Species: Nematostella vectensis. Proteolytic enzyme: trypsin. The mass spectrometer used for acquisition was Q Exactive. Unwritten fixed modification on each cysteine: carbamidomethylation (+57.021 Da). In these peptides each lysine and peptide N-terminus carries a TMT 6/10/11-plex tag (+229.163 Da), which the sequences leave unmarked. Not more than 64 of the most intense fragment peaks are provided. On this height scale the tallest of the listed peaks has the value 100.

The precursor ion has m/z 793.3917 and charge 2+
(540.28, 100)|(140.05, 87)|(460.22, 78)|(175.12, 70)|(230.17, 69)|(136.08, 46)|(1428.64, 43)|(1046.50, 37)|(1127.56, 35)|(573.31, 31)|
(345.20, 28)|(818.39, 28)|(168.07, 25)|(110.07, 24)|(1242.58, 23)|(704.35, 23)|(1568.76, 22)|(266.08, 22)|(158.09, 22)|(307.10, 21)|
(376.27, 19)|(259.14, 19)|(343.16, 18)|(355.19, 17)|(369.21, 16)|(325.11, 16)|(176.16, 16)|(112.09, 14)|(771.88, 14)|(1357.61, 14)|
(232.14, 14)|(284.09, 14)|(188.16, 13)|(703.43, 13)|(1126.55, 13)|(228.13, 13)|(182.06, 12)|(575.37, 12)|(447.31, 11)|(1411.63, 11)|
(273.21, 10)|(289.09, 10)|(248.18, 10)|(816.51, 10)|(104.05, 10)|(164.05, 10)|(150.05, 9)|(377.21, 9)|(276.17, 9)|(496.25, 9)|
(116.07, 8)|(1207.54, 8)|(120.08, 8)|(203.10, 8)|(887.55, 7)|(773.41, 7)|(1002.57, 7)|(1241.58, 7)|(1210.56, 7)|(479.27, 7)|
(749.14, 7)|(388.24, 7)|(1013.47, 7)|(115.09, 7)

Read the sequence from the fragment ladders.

Precursor m/z = 793.3917, charge = 2+, neutral mass = 1584.769 Da.

From the C-terminus, the y series, with water plus one proton (19.018) as its origin:
y1 175.12: +156.10 = R
y2 276.17: +101.05 = T
y3 377.21: +101.04 = T
y4 540.28: +163.07 = Y
y? 1013.47: +473.19 = unidentified residues
y? 1126.55: +113.08 = L/I
y? 1241.58: +115.03 = D
Intact peptide (MH+) less the final y ion: 344.20 = D with the terminal +229.16

b-ion ladder, read starting at the N-terminus, from a single proton (1.007):
b1 345.20: +344.19 = D with the terminal +229.16
b2 460.22: +115.02 = D
b3 573.31: +113.09 = L/I
b4 704.35: +131.04 = M
b5 818.39: +114.04 = N
b7 1046.50: +228.11 = a gap that may be D + L/I, or E + V, or M + P (this step gives no order)

That gives DDLMN<228.11>YTTR; these steps do not settle the rest. L is written for L/I.

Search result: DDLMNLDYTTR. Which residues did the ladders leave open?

228.11 Da is LD, whose residues add up to 228.111.
The whole peptide comes to 1584.766 Da, against 1584.769 measured.

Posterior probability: 0.99
Peaks accounted for:
mz,ion
540.28,y4
460.22,b2
175.12,y1
230.17,cleaved tag
136.08,Imm-Y
1046.50,b7
573.31,b3
345.20,b1
818.39,b5
704.35,b4
158.09,y1-NH3
259.14,y2-NH3
343.16,int NLD
112.09,Imm-R-NH3
1126.55,y9
228.13,int NL
104.05,Imm-M
377.21,y3
276.17,y2
203.10,int TT
1241.58,y10
1013.47,y8